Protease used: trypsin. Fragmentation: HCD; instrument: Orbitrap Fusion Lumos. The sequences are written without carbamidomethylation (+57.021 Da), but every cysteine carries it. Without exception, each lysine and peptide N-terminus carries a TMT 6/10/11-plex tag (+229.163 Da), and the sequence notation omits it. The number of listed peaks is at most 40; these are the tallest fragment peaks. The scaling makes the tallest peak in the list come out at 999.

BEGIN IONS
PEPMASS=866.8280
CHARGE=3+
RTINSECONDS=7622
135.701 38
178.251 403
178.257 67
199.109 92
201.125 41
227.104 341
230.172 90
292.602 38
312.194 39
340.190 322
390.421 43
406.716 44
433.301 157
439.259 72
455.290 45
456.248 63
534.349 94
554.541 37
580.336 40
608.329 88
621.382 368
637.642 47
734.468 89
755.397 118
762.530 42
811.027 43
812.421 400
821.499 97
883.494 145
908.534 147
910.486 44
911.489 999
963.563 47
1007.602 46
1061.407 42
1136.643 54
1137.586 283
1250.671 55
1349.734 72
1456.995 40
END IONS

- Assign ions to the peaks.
  433.30 = y2 +GK | 534.35 = y3 +T | 621.38 = y4 +S | 734.47 = y5 +I | 821.50 = y6 +S | 908.53 = y7 +S | 1007.60 = y8 +V | 1136.64 = y9 +E | 608.33 = b4 | 755.40 = b5 +F | 812.42 = b6 +G | 911.49 = b7 +V | 1137.59 = b9 +PE | 1250.67 = b10 +L | 1349.73 = b11 +V | 580.34 = a4 | 883.49 = a7 | 199.11 = PE-CO internal | 201.13 = SI internal | 227.10 = PE internal | 340.19 = PEL internal | 439.26 = VPEL internal | 455.29 = ELVI internal | 230.17 = intact tag

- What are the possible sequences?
  1. GTGYFGVPELVIEVSSISTGK [confident]